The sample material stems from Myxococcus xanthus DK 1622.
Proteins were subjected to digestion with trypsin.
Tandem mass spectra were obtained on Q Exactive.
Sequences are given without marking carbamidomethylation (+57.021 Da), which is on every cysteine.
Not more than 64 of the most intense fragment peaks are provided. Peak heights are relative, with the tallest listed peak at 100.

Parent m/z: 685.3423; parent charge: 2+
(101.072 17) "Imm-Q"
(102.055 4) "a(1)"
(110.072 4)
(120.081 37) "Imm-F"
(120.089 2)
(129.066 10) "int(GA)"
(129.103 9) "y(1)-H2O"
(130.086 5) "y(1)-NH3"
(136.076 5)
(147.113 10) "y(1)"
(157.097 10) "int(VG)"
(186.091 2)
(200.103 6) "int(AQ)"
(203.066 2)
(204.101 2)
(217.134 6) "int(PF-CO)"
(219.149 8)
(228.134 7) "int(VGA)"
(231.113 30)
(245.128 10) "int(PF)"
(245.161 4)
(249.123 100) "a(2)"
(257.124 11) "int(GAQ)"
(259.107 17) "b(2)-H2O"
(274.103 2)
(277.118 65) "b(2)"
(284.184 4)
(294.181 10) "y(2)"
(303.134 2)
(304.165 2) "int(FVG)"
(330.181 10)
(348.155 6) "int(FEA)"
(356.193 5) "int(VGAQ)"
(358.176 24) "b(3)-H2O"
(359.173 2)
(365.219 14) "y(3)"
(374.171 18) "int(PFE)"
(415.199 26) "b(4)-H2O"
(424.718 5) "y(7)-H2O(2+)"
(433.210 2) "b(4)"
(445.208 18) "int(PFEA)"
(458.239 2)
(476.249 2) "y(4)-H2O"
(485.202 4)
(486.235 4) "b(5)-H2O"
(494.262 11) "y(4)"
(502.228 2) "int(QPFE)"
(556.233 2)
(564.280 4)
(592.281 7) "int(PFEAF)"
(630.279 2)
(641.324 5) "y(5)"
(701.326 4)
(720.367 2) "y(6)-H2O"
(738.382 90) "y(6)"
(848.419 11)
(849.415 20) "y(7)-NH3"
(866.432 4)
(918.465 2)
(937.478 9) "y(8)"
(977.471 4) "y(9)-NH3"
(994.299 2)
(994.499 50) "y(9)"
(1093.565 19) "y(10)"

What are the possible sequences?
EFVGAQPFEAFK - 0.99

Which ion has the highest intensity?
You are looking at a(2) at m/z 249.123, which corresponds to the first 2 residues (EF), charge 1+, minus CO.

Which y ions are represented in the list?
y1, y2, y3, y4, y5, y6, y8, y9 and y10.

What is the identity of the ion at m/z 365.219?
The annotation at m/z 365.219 is y(3), which stands for the last 3 residues (AFK), charge 1+.

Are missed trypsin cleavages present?
The peptide contains none.